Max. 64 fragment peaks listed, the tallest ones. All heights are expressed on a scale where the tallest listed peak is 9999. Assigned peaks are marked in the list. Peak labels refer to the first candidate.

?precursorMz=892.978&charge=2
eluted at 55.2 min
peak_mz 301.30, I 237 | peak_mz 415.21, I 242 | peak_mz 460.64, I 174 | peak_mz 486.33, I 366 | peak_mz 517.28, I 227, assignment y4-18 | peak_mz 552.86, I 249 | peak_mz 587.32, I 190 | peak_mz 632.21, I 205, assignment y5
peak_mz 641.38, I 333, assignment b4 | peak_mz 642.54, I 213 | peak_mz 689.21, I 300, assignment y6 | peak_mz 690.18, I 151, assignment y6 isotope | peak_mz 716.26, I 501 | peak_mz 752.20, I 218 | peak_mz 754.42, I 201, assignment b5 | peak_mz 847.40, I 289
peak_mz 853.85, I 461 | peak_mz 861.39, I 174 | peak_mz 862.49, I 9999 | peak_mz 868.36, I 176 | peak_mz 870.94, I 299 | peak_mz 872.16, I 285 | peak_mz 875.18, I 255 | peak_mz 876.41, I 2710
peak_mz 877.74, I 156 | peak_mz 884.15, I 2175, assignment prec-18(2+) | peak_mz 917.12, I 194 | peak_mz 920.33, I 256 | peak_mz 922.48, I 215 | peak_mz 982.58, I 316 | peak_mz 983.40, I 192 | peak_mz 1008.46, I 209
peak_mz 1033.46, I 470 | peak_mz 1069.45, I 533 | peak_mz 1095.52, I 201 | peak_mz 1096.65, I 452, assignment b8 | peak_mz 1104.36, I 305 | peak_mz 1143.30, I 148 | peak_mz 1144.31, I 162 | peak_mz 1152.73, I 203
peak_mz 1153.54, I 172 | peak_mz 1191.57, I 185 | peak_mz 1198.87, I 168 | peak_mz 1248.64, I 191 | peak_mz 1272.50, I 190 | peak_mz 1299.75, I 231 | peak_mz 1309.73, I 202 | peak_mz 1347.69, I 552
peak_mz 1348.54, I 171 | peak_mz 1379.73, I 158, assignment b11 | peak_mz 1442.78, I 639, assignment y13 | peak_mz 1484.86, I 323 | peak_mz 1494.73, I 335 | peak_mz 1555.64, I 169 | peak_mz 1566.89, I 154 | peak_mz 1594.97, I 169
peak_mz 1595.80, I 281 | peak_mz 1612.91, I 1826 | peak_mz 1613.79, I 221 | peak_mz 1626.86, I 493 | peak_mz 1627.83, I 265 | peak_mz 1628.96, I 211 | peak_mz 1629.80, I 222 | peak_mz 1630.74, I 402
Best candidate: [TMT6plex]-LGLQLNN[Deamidated]LGPEAC[Carbamidomethyl]R
Assignment confidence: 70%

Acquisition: Sample organism: Mus musculus. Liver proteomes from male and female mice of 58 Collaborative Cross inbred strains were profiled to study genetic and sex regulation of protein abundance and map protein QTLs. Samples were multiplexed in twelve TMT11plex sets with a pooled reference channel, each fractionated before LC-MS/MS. Sample details: material: liver; strain: Collaborative Cross inbred strains (mixed); mixed: 10 Collaborative Cross mice of both sexes plus pooled reference channel. Proteins were digested with trypsin. Fragmentation by CID; spectra measured on Orbitrap Fusion Lumos. Fragment masses are of low resolution, good to about 0.5 m/z.